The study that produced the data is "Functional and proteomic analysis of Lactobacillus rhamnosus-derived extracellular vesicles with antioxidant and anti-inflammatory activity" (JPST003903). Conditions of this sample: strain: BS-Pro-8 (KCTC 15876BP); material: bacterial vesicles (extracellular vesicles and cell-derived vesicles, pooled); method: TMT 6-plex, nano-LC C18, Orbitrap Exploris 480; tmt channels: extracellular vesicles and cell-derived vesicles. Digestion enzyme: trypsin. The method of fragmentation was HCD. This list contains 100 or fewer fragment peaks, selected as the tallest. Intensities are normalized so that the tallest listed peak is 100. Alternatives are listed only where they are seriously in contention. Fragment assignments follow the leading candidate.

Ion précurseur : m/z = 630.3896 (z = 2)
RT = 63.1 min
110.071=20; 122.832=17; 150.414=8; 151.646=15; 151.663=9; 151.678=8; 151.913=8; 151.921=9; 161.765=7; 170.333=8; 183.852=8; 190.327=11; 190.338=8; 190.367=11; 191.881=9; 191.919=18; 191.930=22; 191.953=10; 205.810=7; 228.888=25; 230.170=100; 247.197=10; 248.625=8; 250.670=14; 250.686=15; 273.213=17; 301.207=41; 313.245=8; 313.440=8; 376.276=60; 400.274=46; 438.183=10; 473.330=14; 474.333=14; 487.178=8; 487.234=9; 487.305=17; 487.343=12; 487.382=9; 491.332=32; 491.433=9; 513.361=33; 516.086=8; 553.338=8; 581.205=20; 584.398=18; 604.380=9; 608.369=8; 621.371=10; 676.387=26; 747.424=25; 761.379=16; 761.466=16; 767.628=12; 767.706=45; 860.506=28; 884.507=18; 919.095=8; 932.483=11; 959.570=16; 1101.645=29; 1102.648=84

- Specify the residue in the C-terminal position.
  K = lysine.

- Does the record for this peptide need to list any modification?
  Yes. On the peptide: a TMT 6/10/11-plex tag on the N-terminus and a TMT 6/10/11-plex tag on K9.

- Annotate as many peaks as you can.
  376.28 = y1 +K[TMT6plex]; 676.39 = y5; 747.42 = y6 +A; 860.51 = y7 +L; 959.57 = y8 +V; 301.21 = b1 +[TMT6plex]-A; 400.27 = b2 +V; 513.36 = b3 +L; 584.40 = b4 +A; 884.51 = b8; 273.21 = a1; 230.17 = tag ion

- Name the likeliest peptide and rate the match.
  1. [TMT6plex]-AVLAGGADK[TMT6plex] [99%]

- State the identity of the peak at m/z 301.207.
  Ion b1 is the peak at m/z 301.207: the first residue (A), charge 1+.

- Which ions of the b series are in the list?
  b1, b2, b3, b4 and b8.

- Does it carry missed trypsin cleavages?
  No.

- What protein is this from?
  NAD-dependent succinate-semialdehyde dehydrogenase (CYJ91_13795, A0AAP8IXI7), residues 169 to 177 (other genes whose proteins hold it: 2).